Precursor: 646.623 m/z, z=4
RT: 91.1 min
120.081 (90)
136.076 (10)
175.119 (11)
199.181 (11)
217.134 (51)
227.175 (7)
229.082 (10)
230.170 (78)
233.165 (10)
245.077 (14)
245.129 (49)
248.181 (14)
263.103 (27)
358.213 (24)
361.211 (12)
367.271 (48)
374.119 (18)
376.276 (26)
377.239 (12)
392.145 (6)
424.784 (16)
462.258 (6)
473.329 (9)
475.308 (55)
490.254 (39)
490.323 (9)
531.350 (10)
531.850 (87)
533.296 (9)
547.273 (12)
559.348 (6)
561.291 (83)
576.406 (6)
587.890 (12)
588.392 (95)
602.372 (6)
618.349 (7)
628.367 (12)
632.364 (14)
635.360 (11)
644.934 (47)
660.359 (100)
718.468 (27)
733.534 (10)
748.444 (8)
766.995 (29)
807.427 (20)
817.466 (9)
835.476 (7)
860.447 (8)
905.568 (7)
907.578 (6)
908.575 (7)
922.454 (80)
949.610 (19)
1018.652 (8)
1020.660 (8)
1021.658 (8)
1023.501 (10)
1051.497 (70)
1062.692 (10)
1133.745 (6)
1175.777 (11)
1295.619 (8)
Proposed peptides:
* (+229.16)-MEAVFDEPFILITDK(+229.16)K(+229.16): 99%
Formula: C112[13C]12H198N21[15N]3O32S
Theoretical neutral mass: 2582.4638 Da
Explained intensity: 83%
Observed mass: 2582.463 Da
Residues the ladder does not order: none
Assigned peaks: immonium F at 120.081, internal-IL-CO at 199.181, internal-PF-CO at 217.134, internal-IL at 227.175, whole tag at 230.170, internal-DE at 245.077, internal-PF at 245.129, internal-FD at 263.103, internal-PFI at 358.213, b(1) at 361.211, y(2)(2+) at 367.271, y(1) at 376.276, internal-FDE at 392.145, y(3)(2+) at 424.784, a(2) at 462.258, y(4)(2+) at 475.308, b(2) at 490.254, y(5)(2+) at 531.850, a(3) at 533.296, b(3) at 561.291, y(6)(2+) at 588.392, a(4) at 632.364, y(7)(2+) at 644.934, b(4) at 660.359, y(8)(2+) at 718.468, y(2) at 733.534, y(9)(2+) at 766.995, b(5) at 807.427, b(6) at 922.454, y(4) at 949.610, a(7) at 1023.501, b(7) at 1051.497, y(5) at 1062.692, y(6) at 1175.777, b(9) at 1295.619

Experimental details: Material from Synechococcus elongatus PCC 7942 = FACHB-805 was analysed. The sample: strain: PCC 7942; method: TMT labelling, nanoLC-MS/MS Q Exactive HF-X, HCD DDA; mixed conditions: uninduced, 2 h induced, 4 h induced degron system (3 replicates each). Digestion protease: trypsin.